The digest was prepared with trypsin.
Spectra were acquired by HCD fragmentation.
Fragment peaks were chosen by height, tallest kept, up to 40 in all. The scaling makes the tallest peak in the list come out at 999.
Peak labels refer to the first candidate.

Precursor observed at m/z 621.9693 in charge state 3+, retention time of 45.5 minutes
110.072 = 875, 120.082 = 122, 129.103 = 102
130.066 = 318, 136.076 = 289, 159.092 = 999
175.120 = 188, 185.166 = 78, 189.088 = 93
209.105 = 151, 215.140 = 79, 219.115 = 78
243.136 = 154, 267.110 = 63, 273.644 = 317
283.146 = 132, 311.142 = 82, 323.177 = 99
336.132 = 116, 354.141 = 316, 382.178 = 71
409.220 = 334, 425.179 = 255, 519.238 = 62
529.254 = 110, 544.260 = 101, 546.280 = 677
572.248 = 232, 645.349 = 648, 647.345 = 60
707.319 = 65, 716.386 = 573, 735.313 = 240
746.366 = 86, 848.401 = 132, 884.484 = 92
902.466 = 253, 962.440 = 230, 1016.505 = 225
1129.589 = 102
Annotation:
ion	m/z
y1 +R	175.120
y3 +SF	409.220
y4 +H	546.280
y4++	273.644
y5 +V	645.349
y5++	323.177
y6 +A	716.386
y7 +W	902.466
y8 +N	1016.505
y9 +L	1129.589
b3 +SEH	354.141
b4 +A	425.179
b5 +F	572.248
b6 +Y	735.313
b7 +L	848.401
b8 +N	962.440
y4-NH3	529.254
b3-H2O	336.132
a2	189.088
a6	707.319
internal HA	209.105
internal AF	219.115
internal EH	267.110
internal FY-CO	283.146
internal FY	311.142
internal AFY	382.178
internal HAFY	519.238
immonium H	110.072
immonium F	120.082
immonium Y	136.076
immonium W	159.092
Top hit: SEHAFYLNWAVHSFR 99%
Molecular formula: C88H118N24O22; Order not shown by the fragments: S1-H3, S13-F14